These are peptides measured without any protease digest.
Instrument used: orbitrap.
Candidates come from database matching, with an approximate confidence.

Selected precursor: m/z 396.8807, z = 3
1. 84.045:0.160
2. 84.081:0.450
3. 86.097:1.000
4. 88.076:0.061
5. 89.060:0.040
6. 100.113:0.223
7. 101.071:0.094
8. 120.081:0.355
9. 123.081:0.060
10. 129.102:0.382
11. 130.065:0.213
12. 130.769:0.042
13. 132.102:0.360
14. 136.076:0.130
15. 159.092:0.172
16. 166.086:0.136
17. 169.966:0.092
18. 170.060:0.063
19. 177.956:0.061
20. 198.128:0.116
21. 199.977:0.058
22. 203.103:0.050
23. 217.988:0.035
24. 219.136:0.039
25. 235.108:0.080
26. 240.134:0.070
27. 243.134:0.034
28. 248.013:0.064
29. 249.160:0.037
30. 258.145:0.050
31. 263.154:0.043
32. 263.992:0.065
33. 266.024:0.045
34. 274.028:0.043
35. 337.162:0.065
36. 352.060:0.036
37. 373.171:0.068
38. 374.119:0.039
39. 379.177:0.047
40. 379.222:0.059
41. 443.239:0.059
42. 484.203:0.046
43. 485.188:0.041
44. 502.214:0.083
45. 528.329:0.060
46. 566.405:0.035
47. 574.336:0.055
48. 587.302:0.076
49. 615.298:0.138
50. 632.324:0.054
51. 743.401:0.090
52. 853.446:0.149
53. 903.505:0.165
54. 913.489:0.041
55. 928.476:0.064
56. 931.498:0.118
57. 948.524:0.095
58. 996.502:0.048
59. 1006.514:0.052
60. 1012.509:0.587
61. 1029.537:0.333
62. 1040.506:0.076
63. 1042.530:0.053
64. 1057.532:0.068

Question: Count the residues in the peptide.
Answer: Its length is 9 residues.

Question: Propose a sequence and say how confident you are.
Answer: KEDEIKQWL
How sure: firm, 99%

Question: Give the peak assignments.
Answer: imm. E-H2O at 84.045, imm. K-NH3 at 84.081, imm. L/I at 86.097, imm. Q at 101.071, y1 at 132.102, imm. W at 159.092, b2-H2O at 240.134, b2 at 258.145, b3 at 373.171, int EDE at 374.119, int KQW at 443.239, b4-H2O at 484.203, b4-NH3 at 485.188, b4 at 502.214, y4 at 574.336, a5 at 587.302, b5 at 615.298, b6 at 743.401, b7-H2O at 853.446, y7-H2O at 913.489, y7 at 931.498, a8 at 1029.537, b8-NH3 at 1040.506, y8-H2O at 1042.530, b8 at 1057.532